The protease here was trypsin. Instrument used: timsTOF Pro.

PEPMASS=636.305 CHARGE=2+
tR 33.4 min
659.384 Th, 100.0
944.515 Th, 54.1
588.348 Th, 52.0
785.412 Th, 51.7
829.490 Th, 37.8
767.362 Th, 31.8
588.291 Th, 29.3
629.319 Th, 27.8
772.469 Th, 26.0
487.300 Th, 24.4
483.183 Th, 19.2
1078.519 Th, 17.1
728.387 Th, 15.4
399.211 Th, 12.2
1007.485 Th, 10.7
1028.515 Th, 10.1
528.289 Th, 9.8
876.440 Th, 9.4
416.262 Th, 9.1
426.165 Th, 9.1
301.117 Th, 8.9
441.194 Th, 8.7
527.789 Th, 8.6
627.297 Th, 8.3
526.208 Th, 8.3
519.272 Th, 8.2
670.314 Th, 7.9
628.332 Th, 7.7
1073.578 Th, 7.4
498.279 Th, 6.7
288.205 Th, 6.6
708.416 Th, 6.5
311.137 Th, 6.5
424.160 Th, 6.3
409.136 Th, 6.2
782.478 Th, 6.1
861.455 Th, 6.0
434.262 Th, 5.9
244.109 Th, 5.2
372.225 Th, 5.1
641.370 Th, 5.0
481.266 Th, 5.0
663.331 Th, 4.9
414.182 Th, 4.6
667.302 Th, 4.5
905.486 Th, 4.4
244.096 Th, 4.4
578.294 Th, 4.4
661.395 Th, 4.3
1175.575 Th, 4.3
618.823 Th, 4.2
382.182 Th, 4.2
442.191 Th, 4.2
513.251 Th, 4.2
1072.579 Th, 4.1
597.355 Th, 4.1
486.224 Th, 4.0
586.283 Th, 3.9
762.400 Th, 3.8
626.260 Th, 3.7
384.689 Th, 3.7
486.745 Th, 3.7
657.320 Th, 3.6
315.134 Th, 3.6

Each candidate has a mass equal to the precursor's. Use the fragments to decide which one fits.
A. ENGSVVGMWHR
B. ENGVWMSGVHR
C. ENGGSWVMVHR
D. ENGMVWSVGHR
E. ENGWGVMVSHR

E, ENGWGVMVSHR. The number of matched b and y ions is 4 for A, 3 for B, 3 for C, 3 for D and 8 for E.

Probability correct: 0.99
Peak assignments: y3 (399.21), y4 (498.28), y5 (629.32), y6 (728.39), y7 (785.41), y9 (1028.52), b2 (244.10), b3 (301.12), y3-NH3 (382.18), y7-NH3^2+ (384.69), b5-H2O (526.21), b6-NH3 (626.26), prec-H2O^2+ (627.30)